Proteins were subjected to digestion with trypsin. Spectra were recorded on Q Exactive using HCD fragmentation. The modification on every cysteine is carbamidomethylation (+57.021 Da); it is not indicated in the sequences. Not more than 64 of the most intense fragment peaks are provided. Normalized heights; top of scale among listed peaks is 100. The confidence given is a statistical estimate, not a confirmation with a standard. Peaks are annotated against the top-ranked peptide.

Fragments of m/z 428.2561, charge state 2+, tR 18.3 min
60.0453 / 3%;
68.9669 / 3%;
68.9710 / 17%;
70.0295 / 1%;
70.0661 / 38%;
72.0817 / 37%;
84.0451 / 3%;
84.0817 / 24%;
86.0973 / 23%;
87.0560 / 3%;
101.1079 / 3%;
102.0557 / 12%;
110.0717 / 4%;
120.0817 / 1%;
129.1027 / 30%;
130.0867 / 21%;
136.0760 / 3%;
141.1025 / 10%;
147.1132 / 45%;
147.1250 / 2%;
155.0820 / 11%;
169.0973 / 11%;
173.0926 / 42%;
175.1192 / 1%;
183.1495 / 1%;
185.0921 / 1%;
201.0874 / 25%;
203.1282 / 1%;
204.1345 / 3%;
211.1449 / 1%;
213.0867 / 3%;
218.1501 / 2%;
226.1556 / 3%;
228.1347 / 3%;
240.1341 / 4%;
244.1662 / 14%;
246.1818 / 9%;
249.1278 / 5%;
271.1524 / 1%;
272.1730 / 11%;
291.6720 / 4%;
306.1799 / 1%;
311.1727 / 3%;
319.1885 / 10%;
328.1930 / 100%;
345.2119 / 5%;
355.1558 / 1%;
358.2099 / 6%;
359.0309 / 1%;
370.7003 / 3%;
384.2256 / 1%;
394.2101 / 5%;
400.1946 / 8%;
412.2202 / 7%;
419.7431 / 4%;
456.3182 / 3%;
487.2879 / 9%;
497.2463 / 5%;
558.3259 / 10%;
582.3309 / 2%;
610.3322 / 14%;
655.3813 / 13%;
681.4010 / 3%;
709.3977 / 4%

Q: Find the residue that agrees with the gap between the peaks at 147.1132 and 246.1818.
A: The match is valine (V): gap 99.0686, residue mass 99.0684.

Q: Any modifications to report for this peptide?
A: None to report.

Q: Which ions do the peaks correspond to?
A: 70.0661 = Imm-P; 72.0817 = Imm-V; 84.0451 = Imm-E-H2O; 84.0817 = Imm-K-NH3; 86.0973 = Imm-L/I; 87.0560 = a1; 101.1079 = Imm-K; 102.0557 = Imm-E; 129.1027 = y1-H2O; 130.0867 = y1-NH3; 147.1132 = y1; 246.1818 = y2; 249.1278 = b4²⁺; 271.1524 = b2; 400.1946 = b3; 419.7431 = precursor-NH3²⁺; 456.3182 = y4; 497.2463 = b4; 610.3322 = b5; 681.4010 = a6; 709.3977 = b6

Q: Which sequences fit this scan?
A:
* NREPLVK [0.95]
Probably co-isolated: AEPAAATPK, 2+, precursor 428.23. Ions: 201.0874 = b2; 244.1662 = y2; 345.2119 = y3; 487.2879 = y5; 558.3259 = y6; 655.3813 = y7